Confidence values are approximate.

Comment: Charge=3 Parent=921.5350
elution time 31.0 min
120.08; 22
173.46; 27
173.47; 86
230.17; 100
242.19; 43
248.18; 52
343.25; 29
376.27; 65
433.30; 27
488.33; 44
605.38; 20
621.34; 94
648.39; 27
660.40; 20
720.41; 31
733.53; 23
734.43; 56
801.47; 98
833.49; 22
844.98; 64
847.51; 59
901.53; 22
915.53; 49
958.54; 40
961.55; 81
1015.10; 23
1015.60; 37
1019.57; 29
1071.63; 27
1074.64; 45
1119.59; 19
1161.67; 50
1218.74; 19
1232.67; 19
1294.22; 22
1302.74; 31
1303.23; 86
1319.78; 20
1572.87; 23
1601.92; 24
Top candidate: [TMT6plex]-LYDLLNISPNATQDEIK[TMT6plex]K[TMT6plex], high
Calculated mass: 2761.5834 Da
Explained intensity: 61%
Organism: Chaetomium thermophilum
Observed mass: 2761.583 Da
Fragment assignments: 230.17 whole tag | 343.25 b1+ | 376.27 y1+ | 488.33 y4++ | 621.34 b3+ | 660.40 y7++ | 733.53 y2+ | 734.43 b4+ | 801.47 y10++ | 844.98 y11++ | 847.51 b5+ | 901.53 y12++ | 915.53 precursor-H2O+++ | 958.54 y13++ | 961.55 b6+ | 1071.63 y15++ | 1074.64 b7+ | 1161.67 b8+ | 1218.74 y6+ | 1319.78 y7+ | 1601.92 y10+

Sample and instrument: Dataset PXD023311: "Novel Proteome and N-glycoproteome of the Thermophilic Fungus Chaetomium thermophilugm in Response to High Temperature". Derived from Thermochaetoides thermophila. The study asks how the thermophilic fungus Chaetomium thermophilum adapts to high temperature. Mycelia grown for 3 days at the minimum, optimum and maximum growth temperatures (30, 50 and 55 °C) were compared by TMT-labelled quantitative proteomics and HILIC-enriched N-glycoproteomics. The sample: strain: CGMCC 3.17990; material: mycelium; medium: CCM medium; time: 3 days growth; temperature: 30, 50 and 55 °C mixed in one TMT set; fraction: 12. Digest: trypsin. Instrument: Q Exactive Plus (fragmentation by HCD).